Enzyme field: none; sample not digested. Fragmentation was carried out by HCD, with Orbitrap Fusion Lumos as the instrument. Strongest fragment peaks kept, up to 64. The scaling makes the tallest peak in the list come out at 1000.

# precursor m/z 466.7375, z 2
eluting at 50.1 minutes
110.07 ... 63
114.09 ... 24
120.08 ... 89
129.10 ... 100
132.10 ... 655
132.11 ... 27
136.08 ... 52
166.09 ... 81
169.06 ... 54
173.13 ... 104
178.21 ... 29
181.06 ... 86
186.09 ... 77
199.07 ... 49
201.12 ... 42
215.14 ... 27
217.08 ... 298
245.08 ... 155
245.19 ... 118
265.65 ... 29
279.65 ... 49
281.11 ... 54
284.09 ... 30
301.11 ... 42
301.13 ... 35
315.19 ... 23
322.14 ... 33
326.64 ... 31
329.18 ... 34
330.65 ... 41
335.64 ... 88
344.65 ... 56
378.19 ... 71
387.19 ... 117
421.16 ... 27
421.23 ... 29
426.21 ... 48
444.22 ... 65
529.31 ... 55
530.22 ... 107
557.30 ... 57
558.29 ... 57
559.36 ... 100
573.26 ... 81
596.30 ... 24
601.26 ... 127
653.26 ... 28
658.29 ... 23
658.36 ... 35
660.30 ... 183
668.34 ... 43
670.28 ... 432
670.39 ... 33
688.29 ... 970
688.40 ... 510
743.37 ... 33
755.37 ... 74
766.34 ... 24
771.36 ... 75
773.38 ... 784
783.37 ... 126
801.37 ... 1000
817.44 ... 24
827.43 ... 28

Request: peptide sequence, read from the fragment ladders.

Precursor record: m/z 466.7375 | charge 2+ | neutral mass 931.460 Da.

In the y series, reading runs from the C-terminus and begins at water plus a proton (19.018):
y1 132.10: +113.08 = L/I
y2 245.19: +113.09 = L/I
y 559.36: +314.17 = a gap consistent with K + W
y 688.40: +129.04 = E
y 817.44: +129.04 = E
Remaining mass between the last y ion and MH+: 115.03 = D

Stepping through the b ions from the N-terminus, beginning from a proton (1.007):
b2 245.08: +244.07 = a gap consistent with D + E, or M(+15.99) + P
b4 530.22: +285.14 = a gap consistent with E + R, or V + W
b5 601.26: +71.04 = A
b6 688.29: +87.03 = S
b7 801.37: +113.08 = L/I
From the last b ion to the whole peptide (MH+ - H2O): 113.09 = L/I

Given the precursor mass, the b ion at 530.22 and the y ion at 559.36 break bonds that are 156.11 apart: R

The match is the peptide DEERASLL. Its calculated mass is 931.461 Da. The steps do not tell L from I, so the letters chosen there are not shown by the ladders.

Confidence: confident, 99%
Marked peaks: 114.09 is y1-H2O, 132.10 is y1, 173.13 is SL-CO internal, 201.12 is SL internal, 217.08 is a2, 245.08 is b2, 245.19 is y2, 301.13 is b5++, 335.64 is b6-H2O++, 344.65 is b6++, 444.22 is ERAS internal, 530.22 is b4, 559.36 is y5, 573.26 is a5, 601.26 is b5, 660.30 is a6, 670.28 is b6-H2O, 670.39 is y6-H2O, 688.29 is b6, 688.40 is y6, 773.38 is a7, 783.37 is b7-H2O, 801.37 is b7, 817.44 is y7